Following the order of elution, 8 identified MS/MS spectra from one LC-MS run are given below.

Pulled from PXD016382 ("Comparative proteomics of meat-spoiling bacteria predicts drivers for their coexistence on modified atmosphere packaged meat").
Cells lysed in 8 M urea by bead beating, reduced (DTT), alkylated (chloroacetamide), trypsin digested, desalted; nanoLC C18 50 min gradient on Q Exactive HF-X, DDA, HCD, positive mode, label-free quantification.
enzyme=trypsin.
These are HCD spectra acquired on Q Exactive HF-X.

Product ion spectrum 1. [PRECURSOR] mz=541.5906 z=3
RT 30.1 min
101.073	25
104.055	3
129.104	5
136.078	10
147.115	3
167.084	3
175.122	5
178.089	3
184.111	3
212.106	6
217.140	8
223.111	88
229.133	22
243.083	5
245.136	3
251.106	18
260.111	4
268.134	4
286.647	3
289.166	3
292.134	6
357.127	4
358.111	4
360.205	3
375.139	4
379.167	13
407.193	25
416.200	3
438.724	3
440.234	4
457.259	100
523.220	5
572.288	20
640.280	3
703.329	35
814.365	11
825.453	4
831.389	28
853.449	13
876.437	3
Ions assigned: 101.073 -> imm Q, 104.055 -> imm M, 129.104 -> y1-H2O+, 147.115 -> y1+, 217.140 -> a2+, 245.136 -> b2+, 438.724 -> y7++, 640.280 -> y10++, 876.437 -> y7+
Best hit: MLVC[+57.0215]QDPEC[+57.0215]NTKK - probable, 90%
PTMs: carbamidomethylation on C4 and carbamidomethylation on C9
Measured neutral mass: 1621.750 Da
Order not shown by the fragments: M1-L2, C4-D6, P7-K12
Likely co-fragmented peptide: SYQMDPANR [z=2] - 175.122 -> y1+, 251.106 -> b2+, 289.166 -> y2+, 360.205 -> y3+, 379.167 -> b3+, 457.259 -> y4+, 572.288 -> y5+, 703.329 -> y6+, 831.389 -> y7+

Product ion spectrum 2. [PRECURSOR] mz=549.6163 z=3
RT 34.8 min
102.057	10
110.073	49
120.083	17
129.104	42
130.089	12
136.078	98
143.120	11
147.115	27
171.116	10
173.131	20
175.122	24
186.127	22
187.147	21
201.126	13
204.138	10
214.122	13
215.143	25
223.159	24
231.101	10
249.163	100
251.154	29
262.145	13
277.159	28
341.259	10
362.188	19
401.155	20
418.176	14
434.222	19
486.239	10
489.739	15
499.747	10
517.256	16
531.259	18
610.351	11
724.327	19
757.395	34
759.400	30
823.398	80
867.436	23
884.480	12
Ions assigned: 102.057 -> imm E, 110.073 -> imm H, 175.122 -> y1+, 223.159 -> a2+, 251.154 -> b2+, 434.222 -> y7++, 489.739 -> y8-H2O++, 610.351 -> y5+, 867.436 -> y7+
Best hit: HLTLADEPC[+57.0215]HNLAR - probable, 90%
PTMs: carbamidomethylation on C9
Measured neutral mass: 1645.827 Da
Order not shown by the fragments: H1-L2, T3-E7, P8-C9, H10-A13

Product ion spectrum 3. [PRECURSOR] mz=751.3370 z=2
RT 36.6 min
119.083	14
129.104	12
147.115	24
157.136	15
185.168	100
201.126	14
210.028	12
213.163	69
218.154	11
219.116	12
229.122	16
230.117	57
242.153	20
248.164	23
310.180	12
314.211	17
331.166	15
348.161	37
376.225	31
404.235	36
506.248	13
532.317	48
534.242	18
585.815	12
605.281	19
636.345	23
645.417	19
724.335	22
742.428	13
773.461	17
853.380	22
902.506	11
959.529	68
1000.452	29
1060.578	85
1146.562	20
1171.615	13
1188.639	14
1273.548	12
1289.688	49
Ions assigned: 129.104 -> y1-H2O+, 147.115 -> y1+, 201.126 -> a2+, 229.122 -> b2+, 310.180 -> y2+, 724.335 -> y6+, 853.380 -> y7+, 1000.452 -> y8+, 1273.548 -> y11+
Best hit: IDDGTFEANNDYK - probable, 90%
PTMs: none
Measured neutral mass: 1500.659 Da
Order not shown by the fragments: I1-D2, D3-T5, A8-D11
Likely co-fragmented peptide: VITQTGEQLGVQTK [z=2] - 213.163 -> b2+, 248.164 -> y2+, 314.211 -> b3+, 376.225 -> y3+, 532.317 -> y5+, 773.461 -> y7+, 902.506 -> y8+, 959.529 -> y9+, 1060.578 -> y10+, 1188.639 -> y11+, 1289.688 -> y12+

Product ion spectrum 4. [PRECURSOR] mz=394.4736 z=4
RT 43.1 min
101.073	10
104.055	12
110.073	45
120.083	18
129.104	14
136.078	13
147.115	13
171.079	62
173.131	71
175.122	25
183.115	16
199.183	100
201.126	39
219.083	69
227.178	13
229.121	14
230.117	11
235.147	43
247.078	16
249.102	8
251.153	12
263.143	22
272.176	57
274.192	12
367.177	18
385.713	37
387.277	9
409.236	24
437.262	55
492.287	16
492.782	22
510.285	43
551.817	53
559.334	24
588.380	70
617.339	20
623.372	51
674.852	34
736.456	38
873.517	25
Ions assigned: 101.073 -> imm Q, 104.055 -> imm M, 110.073 -> imm H, 175.122 -> y1+, 199.183 -> a2+, 201.126 -> internal ID-CO, 219.083 -> internal DM-CO, 227.178 -> b2+, 229.121 -> internal ID, 230.117 -> internal TQ, 247.078 -> internal DM, 251.153 -> internal HL, 272.176 -> y2+, 367.177 -> internal TQH, 409.236 -> y3+, 437.262 -> y7++, 492.287 -> y8-H2O++, 492.782 -> y8-NH3++, 510.285 -> y4+, 551.817 -> y9++, 617.339 -> y10++, 623.372 -> y5+, 674.852 -> y11++, 736.456 -> y6+, 873.517 -> y7+
Best hit: LIDMTQHLLTHPR - secure, 99%
PTMs: none
Measured neutral mass: 1573.865 Da
Order not shown by the fragments: T5-Q6

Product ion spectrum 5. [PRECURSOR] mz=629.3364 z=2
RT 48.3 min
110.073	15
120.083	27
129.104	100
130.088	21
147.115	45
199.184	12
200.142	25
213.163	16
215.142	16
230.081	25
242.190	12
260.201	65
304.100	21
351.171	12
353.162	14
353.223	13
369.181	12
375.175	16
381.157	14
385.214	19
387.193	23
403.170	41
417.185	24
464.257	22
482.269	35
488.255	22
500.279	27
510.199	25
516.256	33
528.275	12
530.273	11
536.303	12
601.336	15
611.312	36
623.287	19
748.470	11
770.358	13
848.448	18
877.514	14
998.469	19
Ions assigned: 110.073 -> imm H, 120.083 -> imm F, 129.104 -> y1-H2O+, 130.088 -> y1-NH3+, 147.115 -> y1+, 242.190 -> y2-H2O+, 260.201 -> y2+, 353.162 -> a4+, 381.157 -> b4+, 510.199 -> b5+, 536.303 -> y9++, 623.287 -> b6+, 748.470 -> y6+, 770.358 -> b7+, 877.514 -> y7+, 998.469 -> b9+
Best hit: ADGHEIFLDLK - secure, 99%
PTMs: none
Measured neutral mass: 1256.658 Da
Order not shown by the fragments: A1-D2, G3-H4, L8-D9

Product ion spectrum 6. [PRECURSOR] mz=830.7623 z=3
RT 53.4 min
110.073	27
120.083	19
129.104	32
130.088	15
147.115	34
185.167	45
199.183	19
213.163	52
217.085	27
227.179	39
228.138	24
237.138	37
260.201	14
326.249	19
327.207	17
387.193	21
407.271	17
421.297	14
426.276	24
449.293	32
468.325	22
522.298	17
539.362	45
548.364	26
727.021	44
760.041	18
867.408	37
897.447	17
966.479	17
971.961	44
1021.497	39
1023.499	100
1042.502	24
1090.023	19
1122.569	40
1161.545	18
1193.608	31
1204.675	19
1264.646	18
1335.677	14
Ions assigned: 110.073 -> imm H, 120.083 -> imm F, 129.104 -> y1-H2O+, 130.088 -> y1-NH3+, 147.115 -> y1+, 185.167 -> a2+, 213.163 -> b2+, 260.201 -> y2+, 407.271 -> y3+, 421.297 -> a4+, 449.293 -> b4+, 522.298 -> y4+, 548.364 -> b5+, 727.021 -> y19+++, 760.041 -> y20+++, 897.447 -> y7+, 971.961 -> y17++, 1021.497 -> y18++, 1042.502 -> b19++, 1090.023 -> y19++
Best hit: VIVHVIDMAGTEGRDPYDDFLK - probable, 90%
PTMs: none
Measured neutral mass: 2489.265 Da
Order not shown by the fragments: V1-I2, I6-D15, P16-D18
Likely co-fragmented peptide: LLVAAAVGVSNDTFQR [z=2] - 227.179 -> b2+, 326.249 -> b3+, 468.325 -> b5+, 539.362 -> b6+, 867.408 -> y7+, 966.479 -> y8+, 1023.499 -> y9+, 1122.569 -> y10+, 1193.608 -> y11+, 1264.646 -> y12+, 1335.677 -> y13+

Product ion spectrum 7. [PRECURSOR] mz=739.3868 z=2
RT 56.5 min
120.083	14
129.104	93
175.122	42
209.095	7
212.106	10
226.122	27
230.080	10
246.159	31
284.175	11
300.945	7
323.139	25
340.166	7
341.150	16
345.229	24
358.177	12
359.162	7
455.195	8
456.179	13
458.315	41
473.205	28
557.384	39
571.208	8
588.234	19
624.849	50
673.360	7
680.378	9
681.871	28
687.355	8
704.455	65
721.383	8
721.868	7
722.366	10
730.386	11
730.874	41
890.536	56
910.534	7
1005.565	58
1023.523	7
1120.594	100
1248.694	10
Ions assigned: 120.083 -> imm F, 175.122 -> y1+, 230.080 -> b2+, 246.159 -> y2+, 340.166 -> b3-H2O+, 341.150 -> b3-NH3+, 345.229 -> y3+, 358.177 -> b3+, 359.162 -> internal KDD, 455.195 -> b4-H2O+, 456.179 -> b4-NH3+, 458.315 -> y4+, 473.205 -> b4+, 557.384 -> y5+, 571.208 -> b5-NH3+, 588.234 -> b5+, 624.849 -> y10++, 673.360 -> y11-NH3++, 681.871 -> y11++, 704.455 -> y6+, 730.386 -> prec-H2O++, 730.874 -> prec-NH3++, 890.536 -> y7+, 1005.565 -> y8+, 1120.594 -> y9+, 1248.694 -> y10+
Best hit: DNKDDWFVLVAR - secure, 99%
PTMs: none
Measured neutral mass: 1476.759 Da
Order not shown by the fragments: none

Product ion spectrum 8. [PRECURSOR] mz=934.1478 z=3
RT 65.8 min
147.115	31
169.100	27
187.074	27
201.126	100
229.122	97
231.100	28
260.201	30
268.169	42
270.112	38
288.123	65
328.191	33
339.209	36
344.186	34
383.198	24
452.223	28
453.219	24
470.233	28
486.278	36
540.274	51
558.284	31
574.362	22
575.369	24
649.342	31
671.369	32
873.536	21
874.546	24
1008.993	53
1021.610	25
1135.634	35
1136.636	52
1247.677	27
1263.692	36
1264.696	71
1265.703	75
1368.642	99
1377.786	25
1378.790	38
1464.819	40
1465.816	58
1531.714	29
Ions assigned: 147.115 -> y1+, 201.126 -> a2+, 229.122 -> b2+, 268.169 -> internal PAV, 328.191 -> b3+, 339.209 -> internal PAVA, 344.186 -> internal TEI, 470.233 -> y7-NH3++, 486.278 -> internal PAVAF, 540.274 -> b5-H2O+, 558.284 -> b5+, 649.342 -> internal PAVAFY, 671.369 -> b6+, 1008.993 -> y17++, 1368.642 -> y11+, 1531.714 -> y12+
Best hit: DIVTEILPAVAFYPAEDYHQAFYK - probable, 90%
PTMs: none
Measured neutral mass: 2799.422 Da
Order not shown by the fragments: D1-I2, T4-E5, P8-F12, P14-Y23